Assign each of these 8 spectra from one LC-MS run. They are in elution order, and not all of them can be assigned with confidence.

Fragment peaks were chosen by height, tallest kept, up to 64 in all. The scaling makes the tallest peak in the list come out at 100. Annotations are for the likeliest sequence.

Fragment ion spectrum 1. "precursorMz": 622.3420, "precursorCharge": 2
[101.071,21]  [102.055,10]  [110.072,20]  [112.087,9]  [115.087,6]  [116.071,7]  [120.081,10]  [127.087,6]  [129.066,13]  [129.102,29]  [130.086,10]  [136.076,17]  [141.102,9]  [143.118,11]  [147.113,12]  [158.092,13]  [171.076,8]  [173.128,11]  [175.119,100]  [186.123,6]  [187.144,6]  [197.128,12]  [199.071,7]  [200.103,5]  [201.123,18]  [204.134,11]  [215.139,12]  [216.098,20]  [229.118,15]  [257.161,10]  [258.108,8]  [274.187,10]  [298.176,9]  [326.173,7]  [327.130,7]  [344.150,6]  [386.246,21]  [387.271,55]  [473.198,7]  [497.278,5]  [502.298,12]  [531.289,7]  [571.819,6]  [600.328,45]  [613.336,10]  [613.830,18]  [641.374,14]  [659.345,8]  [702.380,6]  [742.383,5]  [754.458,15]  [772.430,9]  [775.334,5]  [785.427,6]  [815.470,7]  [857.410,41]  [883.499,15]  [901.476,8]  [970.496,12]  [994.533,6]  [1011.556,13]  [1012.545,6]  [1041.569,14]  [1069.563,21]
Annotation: 175.119 [y1+ +R], 274.187 [y2+ +V], 387.271 [y3+ +I], 502.298 [y4+ +D], 386.246 [y6++ +IR], 571.819 [y9++ +NQE], 216.098 [b2+ +TN], 473.198 [b4+ +QE], 742.383 [b6+ +IR], 857.410 [b7+ +D], 970.496 [b8+ +I], 1069.563 [b9+ +V], 158.092 [y1-NH3+], 257.161 [y2-NH3+], 641.374 [y5-NH3+], 754.458 [y6-NH3+], 883.499 [y7-NH3+], 1011.556 [y8-NH3+], 199.071 [b2-NH3+], 327.130 [b3-NH3+], 1041.569 [a9+], 613.336 [prec-H2O++], 613.830 [prec-NH3++], 201.123 [internal-DI-CO], 229.118 [internal-DI], 258.108 [internal-QE], 101.071 [immonium Q], 102.055 [immonium E], 112.087 [immonium R-NH3]
Plausible peptides: {"TNQEIRDIVR": "99%"}

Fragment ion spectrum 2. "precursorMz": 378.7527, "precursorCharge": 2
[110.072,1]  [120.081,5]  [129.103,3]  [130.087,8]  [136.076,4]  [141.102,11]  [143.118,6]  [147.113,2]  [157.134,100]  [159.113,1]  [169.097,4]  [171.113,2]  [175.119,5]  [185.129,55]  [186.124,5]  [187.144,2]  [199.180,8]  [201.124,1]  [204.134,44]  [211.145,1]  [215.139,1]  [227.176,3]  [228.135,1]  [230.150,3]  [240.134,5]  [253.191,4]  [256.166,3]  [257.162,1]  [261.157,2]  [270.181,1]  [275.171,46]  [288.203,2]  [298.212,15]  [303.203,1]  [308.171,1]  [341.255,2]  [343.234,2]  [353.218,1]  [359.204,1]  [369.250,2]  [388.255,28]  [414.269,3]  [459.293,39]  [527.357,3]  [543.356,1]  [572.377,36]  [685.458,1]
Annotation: 147.113 [y1+ +K], 275.171 [y2+ +Q], 388.255 [y3+ +L], 459.293 [y4+ +A], 230.150 [y4++], 572.377 [y5+ +I], 685.458 [y6+ +I], 343.234 [y6++], 185.129 [b2+ +AI], 298.212 [b3+ +I], 369.250 [b4+ +A], 129.103 [y1-H2O+], 130.087 [y1-NH3+], 257.162 [y2-H2O+], 157.134 [a2+], 341.255 [a4+], 199.180 [internal-II-CO], 227.176 [internal-II]
Plausible peptides: {"AIIALQK": "99%"}

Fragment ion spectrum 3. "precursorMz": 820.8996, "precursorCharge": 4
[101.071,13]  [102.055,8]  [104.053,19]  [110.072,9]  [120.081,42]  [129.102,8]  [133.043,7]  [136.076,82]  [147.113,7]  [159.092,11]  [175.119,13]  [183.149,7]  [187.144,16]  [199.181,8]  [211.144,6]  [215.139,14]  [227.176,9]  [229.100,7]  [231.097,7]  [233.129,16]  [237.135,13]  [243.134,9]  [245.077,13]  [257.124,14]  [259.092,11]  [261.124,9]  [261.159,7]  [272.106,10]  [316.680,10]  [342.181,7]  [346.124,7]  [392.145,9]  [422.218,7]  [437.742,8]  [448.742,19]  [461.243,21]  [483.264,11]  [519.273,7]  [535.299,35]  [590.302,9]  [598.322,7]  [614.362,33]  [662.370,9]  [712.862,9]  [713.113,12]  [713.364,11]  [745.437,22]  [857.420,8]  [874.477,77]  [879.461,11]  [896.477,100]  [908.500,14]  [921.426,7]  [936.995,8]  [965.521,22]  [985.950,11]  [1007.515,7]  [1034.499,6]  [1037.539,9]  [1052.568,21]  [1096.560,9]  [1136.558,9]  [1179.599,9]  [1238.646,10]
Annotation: 175.119 [y1+ +R], 662.370 [y5+], 896.477 [y7+ +PH], 448.742 [y7++], 1052.568 [y9+ +GV], 1238.646 [y10+ +W], 921.426 [y15++], 985.950 [y16++ +E], 237.135 [b2+ +VH], 422.218 [b4+ +GQ], 535.299 [b5+ +L], 316.680 [b6++ +P], 745.437 [b7+ +L], 908.500 [b8+ +Y], 965.521 [b9+ +G], 483.264 [b9++], 1096.560 [b10+ +M], 1179.599 [b11-H2O+], 590.302 [b11-H2O++], 183.149 [internal-LP-CO], 187.144 [internal-TI-CO], 211.144 [internal-LP], 215.139 [internal-TI], 231.097 [internal-EE-CO], 243.134 [internal-IE], 259.092 [internal-EE], 346.124 [internal-EES], 101.071 [immonium Q], 102.055 [immonium E], 104.053 [immonium M], 110.072 [immonium H], 133.043 [immonium C(cam)], 136.076 [immonium Y], 159.092 [immonium W]
Plausible peptides: {"VHGQLPLYGMTIEESEEEWGVPHC[Carbamidomethyl]LTLR": "99%"}

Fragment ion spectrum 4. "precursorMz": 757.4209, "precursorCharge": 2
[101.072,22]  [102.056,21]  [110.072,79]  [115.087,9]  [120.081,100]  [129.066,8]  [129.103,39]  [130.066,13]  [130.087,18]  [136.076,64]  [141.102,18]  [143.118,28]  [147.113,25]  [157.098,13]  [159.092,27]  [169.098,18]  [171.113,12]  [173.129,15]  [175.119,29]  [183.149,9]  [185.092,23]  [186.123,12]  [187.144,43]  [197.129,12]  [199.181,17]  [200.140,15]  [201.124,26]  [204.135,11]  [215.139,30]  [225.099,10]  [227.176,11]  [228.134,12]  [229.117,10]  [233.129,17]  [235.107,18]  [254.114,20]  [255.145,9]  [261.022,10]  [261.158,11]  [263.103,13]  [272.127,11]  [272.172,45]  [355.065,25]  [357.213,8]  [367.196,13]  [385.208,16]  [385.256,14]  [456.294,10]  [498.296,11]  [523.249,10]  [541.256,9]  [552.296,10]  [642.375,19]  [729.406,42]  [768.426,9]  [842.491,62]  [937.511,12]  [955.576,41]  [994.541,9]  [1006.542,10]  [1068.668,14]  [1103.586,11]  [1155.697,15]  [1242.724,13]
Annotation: 175.119 [y1+ +R], 272.172 [y2+ +P], 385.256 [y3+ +I], 456.294 [y4+ +A], 642.375 [y5+ +W], 729.406 [y6+ +S], 842.491 [y7+ +L], 955.576 [y8+ +I], 1068.668 [y9+ +L], 1155.697 [y10+ +S], 1242.724 [y11+ +S], 272.127 [b3+ +SSP], 255.145 [y2-NH3+], 254.114 [b3-H2O+], 385.208 [internal-PSSL], 498.296 [internal-PSSLI], 159.092 [immonium W]
Plausible peptides: {"SSPSSLILSWAIPR": "50%", "SSPSSLILSWALPR": "50%"}
The I/L forms fit the peaks equally well.

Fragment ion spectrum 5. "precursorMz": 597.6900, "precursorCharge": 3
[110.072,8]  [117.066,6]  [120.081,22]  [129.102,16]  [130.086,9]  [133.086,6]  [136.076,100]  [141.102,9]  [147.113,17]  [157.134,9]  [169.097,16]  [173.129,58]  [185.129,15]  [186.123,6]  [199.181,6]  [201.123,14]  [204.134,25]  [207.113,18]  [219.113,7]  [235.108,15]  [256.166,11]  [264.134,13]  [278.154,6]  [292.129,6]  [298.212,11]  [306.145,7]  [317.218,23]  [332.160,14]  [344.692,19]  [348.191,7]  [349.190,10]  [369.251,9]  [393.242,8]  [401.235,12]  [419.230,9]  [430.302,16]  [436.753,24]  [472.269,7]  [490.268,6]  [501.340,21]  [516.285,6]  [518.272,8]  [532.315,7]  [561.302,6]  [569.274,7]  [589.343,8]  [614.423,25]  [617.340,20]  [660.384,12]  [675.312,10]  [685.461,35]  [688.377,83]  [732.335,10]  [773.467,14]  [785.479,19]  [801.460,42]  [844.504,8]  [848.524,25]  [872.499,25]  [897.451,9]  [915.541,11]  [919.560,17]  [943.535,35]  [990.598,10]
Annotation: 147.113 [y1+ +K], 204.134 [y2+ +G], 317.218 [y3+ +L], 430.302 [y4+ +L], 501.340 [y5+ +A], 614.423 [y6+ +L], 685.461 [y7+ +A], 848.524 [y8+ +Y], 919.560 [y9+ +A], 990.598 [y10+ +A], 518.272 [b4+], 617.340 [b5+ +V], 688.377 [b6+ +A], 344.692 [b6++], 801.460 [b7+ +I], 401.235 [b7++], 872.499 [b8+ +A], 436.753 [b8++], 943.535 [b9+ +A], 472.269 [b9++], 129.102 [y1-H2O+], 130.086 [y1-NH3+], 186.123 [y2-H2O+], 589.343 [a5+], 660.384 [a6+], 773.467 [a7+], 844.504 [a8+], 915.541 [a9+], 157.134 [internal-AI-CO], 173.129 [internal-TV-CO], 185.129 [internal-AI], 201.123 [internal-TV], 207.113 [internal-AY-CO], 235.108 [internal-AY], 256.166 [internal-AIA], 298.212 [internal-LAL], 306.145 [internal-AAY], 348.191 [internal-YAL], 369.251 [internal-ALAL], 419.230 [internal-IAAY], 136.076 [immonium Y]
Plausible peptides: {"RPYTVAIAAYALALLGK": "99%"}

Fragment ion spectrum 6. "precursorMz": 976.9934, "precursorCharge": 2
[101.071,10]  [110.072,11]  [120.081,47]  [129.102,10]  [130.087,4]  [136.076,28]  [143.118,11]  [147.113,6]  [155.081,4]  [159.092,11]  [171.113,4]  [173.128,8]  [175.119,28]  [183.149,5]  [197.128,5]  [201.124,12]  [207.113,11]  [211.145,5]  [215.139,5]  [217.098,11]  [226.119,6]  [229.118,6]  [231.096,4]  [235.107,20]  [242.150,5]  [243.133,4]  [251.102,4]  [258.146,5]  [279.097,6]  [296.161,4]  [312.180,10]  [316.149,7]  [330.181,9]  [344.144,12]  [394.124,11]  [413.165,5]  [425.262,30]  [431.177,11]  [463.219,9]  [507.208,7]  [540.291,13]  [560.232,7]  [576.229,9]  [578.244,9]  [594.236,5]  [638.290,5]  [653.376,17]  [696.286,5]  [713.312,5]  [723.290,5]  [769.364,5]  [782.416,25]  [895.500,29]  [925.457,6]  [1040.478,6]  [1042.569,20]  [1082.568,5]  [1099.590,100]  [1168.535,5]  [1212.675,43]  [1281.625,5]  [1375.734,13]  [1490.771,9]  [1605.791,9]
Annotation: 175.119 [y1+ +R], 312.180 [y2+ +H], 425.262 [y3+ +L], 540.291 [y4+ +D], 653.376 [y5+ +L], 782.416 [y6+ +E], 895.500 [y7+ +L], 1042.569 [y8+ +F], 1099.590 [y9+ +G], 1212.675 [y10+ +L], 1375.734 [y11+ +Y], 1490.771 [y12+ +D], 1605.791 [y13+ +D], 235.107 [b2+ +FS], 463.219 [b4+ +LD], 578.244 [b5+ +D], 1082.568 [y9-NH3+], 217.098 [b2-H2O+], 330.181 [b3-H2O+], 560.232 [b5-H2O+], 1040.478 [b9-H2O+], 207.113 [a2+], 143.118 [internal-LG-CO], 171.113 [internal-LG], 173.128 [internal-SL-CO], 201.124 [internal-SL], 215.139 [internal-LE-CO], 229.118 [internal-LD], 243.133 [internal-LE], 251.102 [internal-DY-CO], 279.097 [internal-DY], 316.149 [internal-SLD], 344.144 [internal-LDD], 394.124 [internal-DDY], 431.177 [internal-SLDD], 507.208 [internal-LDDY], 110.072 [immonium H], 120.081 [immonium F], 136.076 [immonium Y]
Plausible peptides: {"FSLDDYLGFLELDLHR": "99%"}

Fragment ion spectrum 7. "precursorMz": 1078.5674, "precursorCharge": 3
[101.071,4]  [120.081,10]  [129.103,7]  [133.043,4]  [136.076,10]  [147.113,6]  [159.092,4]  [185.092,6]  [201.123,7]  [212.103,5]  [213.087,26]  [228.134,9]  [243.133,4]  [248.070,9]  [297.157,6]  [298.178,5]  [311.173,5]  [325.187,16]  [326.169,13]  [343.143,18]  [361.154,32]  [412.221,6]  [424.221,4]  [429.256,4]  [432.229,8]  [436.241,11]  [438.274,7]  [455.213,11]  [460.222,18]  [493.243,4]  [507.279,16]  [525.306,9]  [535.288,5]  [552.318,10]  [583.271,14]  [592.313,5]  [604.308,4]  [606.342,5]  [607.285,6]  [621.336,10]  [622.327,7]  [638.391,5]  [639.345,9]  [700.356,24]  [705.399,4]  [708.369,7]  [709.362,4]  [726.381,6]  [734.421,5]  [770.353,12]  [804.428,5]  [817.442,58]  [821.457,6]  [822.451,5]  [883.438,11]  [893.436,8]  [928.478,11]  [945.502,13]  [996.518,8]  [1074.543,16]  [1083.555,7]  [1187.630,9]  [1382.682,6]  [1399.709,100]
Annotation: 147.113 [y1+ +K], 436.241 [y4+ +STT], 507.279 [y5+ +A], 606.342 [y6+ +V], 817.442 [y8+ +PN], 945.502 [y9+ +Q], 1074.543 [y10+ +E], 1187.630 [y11+ +I], 1399.709 [y13+ +PD], 700.356 [y13++], 248.070 [b2+ +C[Carbamidomethyl]S], 361.154 [b3+ +L], 460.222 [b4+ +V], 607.285 [b5+ +F], 770.353 [b6+ +Y], 883.438 [b7+ +I], 996.518 [b8+ +L], 1083.555 [b9+ +S], 129.103 [y1-H2O+], 928.478 [y9-NH3+], 1382.682 [y13-NH3+], 343.143 [b3-H2O+], 133.043 [a1+], 432.229 [a4+], 185.092 [internal-SP], 201.123 [internal-SL], 212.103 [internal-PN], 213.087 [internal-PD], 228.134 [internal-LN], 243.133 [internal-IE], 298.178 [internal-LSP], 311.173 [internal-PNV], 325.187 [internal-PLN], 326.169 [internal-IPD], 412.221 [internal-SPLN], 424.221 [internal-FYI], 438.274 [internal-PLNL], 455.213 [internal-PDIE], 552.318 [internal-PLNLN], 583.271 [internal-PDIEQ], 639.345 [internal-PLNLNS], 101.071 [immonium Q], 120.081 [immonium F], 136.076 [immonium Y]
Plausible peptides: {"C[Carbamidomethyl]SLVFYILSPLNLNSIPDIEQPNVASTTK": "99%"}

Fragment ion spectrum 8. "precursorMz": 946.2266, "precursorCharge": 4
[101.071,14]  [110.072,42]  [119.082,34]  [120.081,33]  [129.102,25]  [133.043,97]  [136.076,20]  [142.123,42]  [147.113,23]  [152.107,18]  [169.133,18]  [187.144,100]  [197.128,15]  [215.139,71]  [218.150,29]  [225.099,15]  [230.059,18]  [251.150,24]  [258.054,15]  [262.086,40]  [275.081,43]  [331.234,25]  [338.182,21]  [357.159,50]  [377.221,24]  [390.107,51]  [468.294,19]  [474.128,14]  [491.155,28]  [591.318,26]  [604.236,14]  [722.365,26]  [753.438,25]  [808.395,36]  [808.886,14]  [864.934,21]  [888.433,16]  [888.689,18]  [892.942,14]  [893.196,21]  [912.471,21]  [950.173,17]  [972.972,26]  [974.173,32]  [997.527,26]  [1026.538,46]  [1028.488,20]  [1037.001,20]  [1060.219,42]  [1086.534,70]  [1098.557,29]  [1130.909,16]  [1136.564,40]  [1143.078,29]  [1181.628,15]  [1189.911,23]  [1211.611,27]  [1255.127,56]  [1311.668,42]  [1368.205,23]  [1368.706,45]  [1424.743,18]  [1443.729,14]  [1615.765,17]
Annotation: 147.113 [y1+ +K], 218.150 [y2+ +A], 331.234 [y3+ +L], 468.294 [y4+ +H], 753.438 [y6+ +RE], 377.221 [y6++], 1181.628 [y10+], 591.318 [y10++], 1443.729 [y12+ +FD], 722.365 [y12++], 1615.765 [y14+ +GD], 808.395 [y14++], 864.934 [y15++ +I], 972.972 [y17++ +SE], 1037.001 [y18++ +Q], 1086.534 [y19++ +V], 1143.078 [y20++ +I], 1211.611 [y21++ +H], 1255.127 [y22++ +S], 1311.668 [y23++ +I], 1368.205 [y24++ +L], 912.471 [y24+++], 1424.743 [y25++ +L], 950.173 [y25+++], 997.527 [y27+++ +AA], 1026.538 [y28+++ +S], 1060.219 [y29+++ +T], 1098.557 [y30+++ +D], 1136.564 [y31+++ +N], 1189.911 [y32+++ +C[Carbamidomethyl]], 215.139 [b2+ +LT], 604.236 [b5+ +C[Carbamidomethyl]ND], 129.102 [y1-H2O+], 1028.488 [y18-NH3++], 197.128 [b2-H2O+], 357.159 [b3-H2O+], 187.144 [a2+], 225.099 [internal-SH], 251.150 [internal-HI], 262.086 [internal-TC[Carbamidomethyl]], 275.081 [internal-C[Carbamidomethyl]N], 338.182 [internal-ISH], 390.107 [internal-C[Carbamidomethyl]ND], 491.155 [internal-TC[Carbamidomethyl]ND], 101.071 [immonium Q], 110.072 [immonium H], 120.081 [immonium F], 133.043 [immonium C(cam)], 1368.706 [y24++ 13C]
Plausible peptides: {"LTC[Carbamidomethyl]NDTSAALLISHIVQSEIGDFDEALDREHLAK": "99%"}

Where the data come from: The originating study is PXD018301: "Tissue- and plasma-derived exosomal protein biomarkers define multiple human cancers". Organisms in this study: Homo sapiens and Mus musculus. Recorded for this sample: strain: 4T1 (breast cancer cell line); material: exosomes from cell culture supernatant; extract: sequential ultracentrifugation, tryptic digest. Enzyme used for proteolysis: trypsin. Acquired with HCD fragmentation.